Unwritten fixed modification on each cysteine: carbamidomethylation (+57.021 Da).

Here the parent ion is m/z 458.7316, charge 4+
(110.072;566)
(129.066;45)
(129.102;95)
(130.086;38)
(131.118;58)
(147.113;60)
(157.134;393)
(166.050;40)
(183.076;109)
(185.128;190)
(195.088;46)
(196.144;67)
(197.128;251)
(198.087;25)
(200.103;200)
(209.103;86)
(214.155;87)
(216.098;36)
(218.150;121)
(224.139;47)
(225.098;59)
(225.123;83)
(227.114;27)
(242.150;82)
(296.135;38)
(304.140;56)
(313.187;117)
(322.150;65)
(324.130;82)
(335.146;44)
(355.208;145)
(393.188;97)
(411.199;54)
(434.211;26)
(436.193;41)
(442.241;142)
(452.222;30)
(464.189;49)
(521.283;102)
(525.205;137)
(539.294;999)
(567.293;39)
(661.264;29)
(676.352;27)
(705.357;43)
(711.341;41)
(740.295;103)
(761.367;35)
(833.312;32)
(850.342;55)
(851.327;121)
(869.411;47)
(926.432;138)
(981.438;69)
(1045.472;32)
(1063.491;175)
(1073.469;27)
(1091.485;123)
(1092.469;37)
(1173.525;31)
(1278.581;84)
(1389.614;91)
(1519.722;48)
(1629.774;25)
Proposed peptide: LAQLQSQHGGTGDPSHAK, confident, 99%
Precursor mass error: +0.0 ppm
Share of listed intensity explained: 70%
Bond coverage: 12 of 17
Protein's organism: Spodoptera frugiperda
Order not fixed by the main ion series: L1-A2, L4-Q5, S6-Q7, G10-T11, G12-D13
What each peak is: 539.294 -> y5; 110.072 -> imm. H; 157.134 -> a2; 200.103 -> int(AQ); 185.128 -> b2; 1063.491 -> y11; 355.208 -> y3; 442.241 -> y4; 926.432 -> y10; 218.150 -> y2; 313.187 -> b3; 521.283 -> y5-H2O; 393.188 -> int(PSHA); 129.102 -> y1-H2O; 1389.614 -> y14-NH3; 214.155 -> int(QL-CO); 209.103 -> int(HA); 1278.581 -> y13; 242.150 -> int(QL); 322.150 -> int(PSH); 147.113 -> y1; 225.098 -> int(SH); 304.140 -> int(PSH-H2O); 1519.722 -> y15; 869.411 -> y9; 195.088 -> int(HG); 711.341 -> y7; 130.086 -> y1-NH3; 296.135 -> int(SHA); 216.098 -> int(QS); 1045.472 -> y11-H2O; 1629.774 -> y16-H2O; 198.087 -> int(QS-H2O)

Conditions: Species in the dataset: Spodoptera frugiperda and Trichoplusia ni. The sample: strain: Sf21; material: cells; extract: tryptic peptides, high pH reversed-phase prefractionated; method: MaxQuant Andromeda peak list, HCD FTMS. Proteins were cut into peptides with trypsin. Charge deconvolution was applied to those fragments whose charge was readable.